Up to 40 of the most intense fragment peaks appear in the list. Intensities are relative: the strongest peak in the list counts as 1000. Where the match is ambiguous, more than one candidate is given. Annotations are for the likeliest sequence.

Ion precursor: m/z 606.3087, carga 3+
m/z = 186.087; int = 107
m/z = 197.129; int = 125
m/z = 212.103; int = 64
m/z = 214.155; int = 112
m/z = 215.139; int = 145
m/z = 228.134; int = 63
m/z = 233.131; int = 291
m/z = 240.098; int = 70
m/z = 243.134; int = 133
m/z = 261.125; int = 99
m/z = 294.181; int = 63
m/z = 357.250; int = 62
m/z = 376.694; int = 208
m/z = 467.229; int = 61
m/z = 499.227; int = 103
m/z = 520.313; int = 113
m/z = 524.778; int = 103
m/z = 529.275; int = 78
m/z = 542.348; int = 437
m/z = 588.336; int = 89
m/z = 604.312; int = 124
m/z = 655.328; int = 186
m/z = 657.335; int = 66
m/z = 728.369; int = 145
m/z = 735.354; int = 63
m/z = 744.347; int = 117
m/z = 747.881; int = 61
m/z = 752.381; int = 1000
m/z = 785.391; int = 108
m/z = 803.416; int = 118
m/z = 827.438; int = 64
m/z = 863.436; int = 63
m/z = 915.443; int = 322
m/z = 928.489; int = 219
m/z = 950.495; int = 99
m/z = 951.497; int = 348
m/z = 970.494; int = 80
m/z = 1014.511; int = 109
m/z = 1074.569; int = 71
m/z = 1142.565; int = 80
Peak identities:
655.33	y6
752.38	y7 +P
376.69	y7++
915.44	y8 +Y
1014.51	y9 +V
1142.57	y10 +Q
735.35	y7-NH3
529.28	b5-H2O
657.34	b6-H2O
785.39	b7-H2O
214.16	a2
186.09	int AN
228.13	int QV
233.13	int YP-CO
261.13	int YP
Sequence: QLSFAQQVYPGANHTR
Certainty: 90%
Alternative assignments: none
Mods: none; Theoretical neutral mass: 1815.9016 Da; Mass error: +1.5 ppm; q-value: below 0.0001; Order taken from the database: Q1-Q6, G11-R16

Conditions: Taxon: Chlorobaculum tepidum TLS. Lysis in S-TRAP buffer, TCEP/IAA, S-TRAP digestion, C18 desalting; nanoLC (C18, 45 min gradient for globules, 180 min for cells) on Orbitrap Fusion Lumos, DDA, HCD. Protease used: trypsin. Fragmentation mode: HCD.